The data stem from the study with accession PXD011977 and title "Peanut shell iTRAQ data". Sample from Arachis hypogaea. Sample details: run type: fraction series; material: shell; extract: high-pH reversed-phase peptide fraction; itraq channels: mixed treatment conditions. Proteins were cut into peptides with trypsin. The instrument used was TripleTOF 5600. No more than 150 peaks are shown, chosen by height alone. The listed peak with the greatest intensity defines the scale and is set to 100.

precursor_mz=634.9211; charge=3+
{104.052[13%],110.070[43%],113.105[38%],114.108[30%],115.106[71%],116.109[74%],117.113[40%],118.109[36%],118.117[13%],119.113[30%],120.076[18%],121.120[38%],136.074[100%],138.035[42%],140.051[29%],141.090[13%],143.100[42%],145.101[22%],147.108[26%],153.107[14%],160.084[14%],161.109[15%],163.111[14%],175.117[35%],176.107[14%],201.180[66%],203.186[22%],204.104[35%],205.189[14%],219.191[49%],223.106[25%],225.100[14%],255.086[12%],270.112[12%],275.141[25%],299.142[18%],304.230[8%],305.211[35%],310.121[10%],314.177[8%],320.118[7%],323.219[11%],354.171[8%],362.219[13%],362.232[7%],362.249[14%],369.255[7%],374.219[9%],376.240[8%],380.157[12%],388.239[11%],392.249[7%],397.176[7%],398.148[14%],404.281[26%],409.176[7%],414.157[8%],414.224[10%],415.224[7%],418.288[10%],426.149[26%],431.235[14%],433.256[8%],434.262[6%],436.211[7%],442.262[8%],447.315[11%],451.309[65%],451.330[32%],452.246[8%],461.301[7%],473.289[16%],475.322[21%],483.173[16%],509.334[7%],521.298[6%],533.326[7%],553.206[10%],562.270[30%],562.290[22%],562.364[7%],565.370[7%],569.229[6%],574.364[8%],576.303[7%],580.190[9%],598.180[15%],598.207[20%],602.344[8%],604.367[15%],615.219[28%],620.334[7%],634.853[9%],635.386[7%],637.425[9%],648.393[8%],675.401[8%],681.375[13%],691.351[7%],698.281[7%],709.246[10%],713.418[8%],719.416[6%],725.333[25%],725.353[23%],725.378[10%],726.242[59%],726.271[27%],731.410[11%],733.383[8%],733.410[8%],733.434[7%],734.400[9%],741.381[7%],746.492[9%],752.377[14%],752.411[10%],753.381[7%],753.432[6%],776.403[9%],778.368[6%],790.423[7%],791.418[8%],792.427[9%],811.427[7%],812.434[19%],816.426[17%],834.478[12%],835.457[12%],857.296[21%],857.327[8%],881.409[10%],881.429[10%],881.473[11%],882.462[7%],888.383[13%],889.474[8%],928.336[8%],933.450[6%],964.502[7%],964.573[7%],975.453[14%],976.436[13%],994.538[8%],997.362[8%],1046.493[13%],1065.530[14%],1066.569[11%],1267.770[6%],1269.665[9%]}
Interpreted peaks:
- 175.117: y1 +R
- 431.235: y3 +QQ
- 562.270: y4 +M
- 725.333: y5 +Y
- 975.453: y7 +SY
- 1046.493: y8 +A
- 426.149: b3 +(+42.01)-MDH
- 483.173: b4 +G
- 726.242: b6 +DQ
- 857.296: b7 +M
- 928.336: b8 +A
- 580.190: b5-H2O
- 997.362: b9-H2O
- 398.148: a3
- 104.052: imm M
- 110.070: imm H
- 136.074: imm Y
- 113.105: reporter ion
- 114.108: reporter ion
- 115.106: reporter ion
- 116.109: reporter ion
- 117.113: reporter ion
- 118.109: reporter ion
- 118.117: reporter ion
- 119.113: reporter ion
- 121.120: reporter ion
Best candidate: (+42.01)-MDHGDQMASYYMQQR
Probability: 0.99
Alternatives: none close
Molecular formula: C78H115N23O27S3
Precursor mass error: -4.2 ppm
Intensity explained: 33%
Neutral mass: 1901.741 Da
Order not shown by the fragments: M1-H3, D5-Q6, S9-Y10